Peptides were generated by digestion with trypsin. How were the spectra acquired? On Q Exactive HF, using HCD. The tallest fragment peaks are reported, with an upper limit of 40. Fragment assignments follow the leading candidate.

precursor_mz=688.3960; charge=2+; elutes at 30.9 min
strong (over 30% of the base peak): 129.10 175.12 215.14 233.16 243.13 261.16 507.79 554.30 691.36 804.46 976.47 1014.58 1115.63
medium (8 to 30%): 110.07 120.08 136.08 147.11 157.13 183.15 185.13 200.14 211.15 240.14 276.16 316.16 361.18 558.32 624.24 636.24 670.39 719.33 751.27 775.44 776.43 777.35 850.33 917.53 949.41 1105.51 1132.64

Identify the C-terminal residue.
Residue: arginine (R).

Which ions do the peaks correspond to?
y(1) +R	175.12
y(4) +HIE	554.30
y(5) +H	691.36
y(7) +LL	917.53
y(8) +P	1014.58
y(8)^2+	507.79
y(9) +T	1115.63
y(9)^2+	558.32
b(2) +IF	261.16
a(2)	233.16
PL-CO internal	183.15
PL internal	211.15
IE-CO internal	215.14
IE internal	243.13
immonium H	110.07
immonium F	120.08

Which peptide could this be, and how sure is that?
IFTPLLHHIER [99%]

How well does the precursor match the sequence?
We calculate m/z 688.3959, so the error is +0.2 ppm.

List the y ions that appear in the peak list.
y1, y4, y5, y7, y8 and y9.

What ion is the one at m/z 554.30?
The peak at m/z 554.30 comes from y(4), that is, the last 4 residues (HIER), charge 1+.

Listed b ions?
b2.